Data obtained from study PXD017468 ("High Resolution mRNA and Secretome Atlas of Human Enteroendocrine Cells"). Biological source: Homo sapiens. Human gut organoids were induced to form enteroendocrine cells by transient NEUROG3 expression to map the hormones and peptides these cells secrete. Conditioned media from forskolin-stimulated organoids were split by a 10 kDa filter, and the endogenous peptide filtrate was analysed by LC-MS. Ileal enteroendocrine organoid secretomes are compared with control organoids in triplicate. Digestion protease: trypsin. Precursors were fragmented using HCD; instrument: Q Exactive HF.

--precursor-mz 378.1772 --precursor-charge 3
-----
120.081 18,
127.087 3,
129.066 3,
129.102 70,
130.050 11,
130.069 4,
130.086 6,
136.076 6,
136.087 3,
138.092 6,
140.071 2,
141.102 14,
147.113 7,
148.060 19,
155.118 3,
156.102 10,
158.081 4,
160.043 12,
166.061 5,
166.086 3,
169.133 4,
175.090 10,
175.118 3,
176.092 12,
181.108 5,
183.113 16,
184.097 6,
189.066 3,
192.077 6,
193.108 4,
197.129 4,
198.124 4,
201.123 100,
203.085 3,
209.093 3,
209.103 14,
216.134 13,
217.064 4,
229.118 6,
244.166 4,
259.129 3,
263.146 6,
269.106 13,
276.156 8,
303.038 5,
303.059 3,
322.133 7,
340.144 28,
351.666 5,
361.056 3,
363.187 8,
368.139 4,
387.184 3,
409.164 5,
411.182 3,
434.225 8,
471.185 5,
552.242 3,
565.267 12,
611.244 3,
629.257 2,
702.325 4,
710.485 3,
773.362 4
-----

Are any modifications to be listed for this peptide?
No, there is none to report.

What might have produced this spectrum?
DLMAHMASKE (99%)

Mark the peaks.
148.060 is y1, 276.156 is y2, 363.187 is y3, 434.225 is y4, 565.267 is y5, 702.325 is y6, 351.666 is y6 2+, 773.362 is y7, 387.184 is y7 2+, 229.118 is b2, 130.050 is y1-H2O, 259.129 is y2-NH3, 130.069 is y2-NH3 2+, 209.103 is y4-NH3 2+, 201.123 is a2, 340.144 is int. MAH, 411.182 is int. AHMA, 471.185 is int. MAHM

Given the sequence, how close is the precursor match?
We calculate m/z 378.1757, so the error is +4.0 ppm.

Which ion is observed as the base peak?
m/z 201.123, ion a2, the first 2 residues (DL), charge 1+, minus CO.

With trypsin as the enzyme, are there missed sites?
1 missed, following K9.